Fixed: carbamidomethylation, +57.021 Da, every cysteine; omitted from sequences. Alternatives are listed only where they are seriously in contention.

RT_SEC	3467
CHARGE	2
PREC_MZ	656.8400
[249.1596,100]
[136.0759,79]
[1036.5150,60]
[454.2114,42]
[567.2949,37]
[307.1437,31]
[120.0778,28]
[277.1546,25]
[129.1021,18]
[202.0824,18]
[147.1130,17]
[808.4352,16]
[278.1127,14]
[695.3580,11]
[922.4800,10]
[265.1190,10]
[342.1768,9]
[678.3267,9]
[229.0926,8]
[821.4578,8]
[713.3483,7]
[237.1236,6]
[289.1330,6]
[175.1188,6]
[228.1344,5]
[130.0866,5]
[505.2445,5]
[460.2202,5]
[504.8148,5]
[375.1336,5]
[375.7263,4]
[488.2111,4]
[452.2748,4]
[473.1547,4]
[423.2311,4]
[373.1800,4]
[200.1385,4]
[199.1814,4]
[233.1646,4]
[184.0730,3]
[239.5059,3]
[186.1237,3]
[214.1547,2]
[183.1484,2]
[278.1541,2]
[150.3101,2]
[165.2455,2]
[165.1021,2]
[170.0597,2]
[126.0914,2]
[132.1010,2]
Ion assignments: 249.16 -> a2; 136.08 -> Imm-Y; 1036.52 -> y8; 454.21 -> y3; 567.29 -> y4; 307.14 -> y2; 277.15 -> b2; 129.10 -> y1-H2O; 147.11 -> y1; 808.44 -> y6; 278.11 -> int YN; 695.36 -> y5; 922.48 -> y7; 342.18 -> int NNL; 678.33 -> y5-NH3; 229.09 -> int NN; 289.13 -> y2-H2O; 228.13 -> int NL; 130.09 -> y1-NH3; 505.24 -> b4; 488.21 -> b4-NH3; 200.14 -> int NL-CO
Assignment: IYNNLQLFCK
Estimated probability: 99%
Alternative assignments: none
Molecular formula: C60H93N15O16S | Calculated mass: 1311.6645 Da | Matched intensity: 77% | Backbone bonds with an ion: 8 of 9 | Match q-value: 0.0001 | Protein match: Glycerol-3-phosphate 1-O-acyltransferase (PF3D7_1212500, Q8I5S7) | Organism: Plasmodium falciparum

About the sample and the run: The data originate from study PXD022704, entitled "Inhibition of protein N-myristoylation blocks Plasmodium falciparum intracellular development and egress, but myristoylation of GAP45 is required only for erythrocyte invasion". Taxonomy: Plasmodium falciparum 3D7. Sample conditions: strain: 3D7; material: schizont-stage parasites (saponin-lysed infected erythrocytes); treatment: vehicle (DMSO); time: 11 hours labelling, 34 to 45 hours post-invasion; medium: RPMI 1640 with Albumax II; extract: YnMyr-labelled proteins, neutravidin enriched. Digestion protease: trypsin. Tandem mass spectra were obtained on Q Exactive.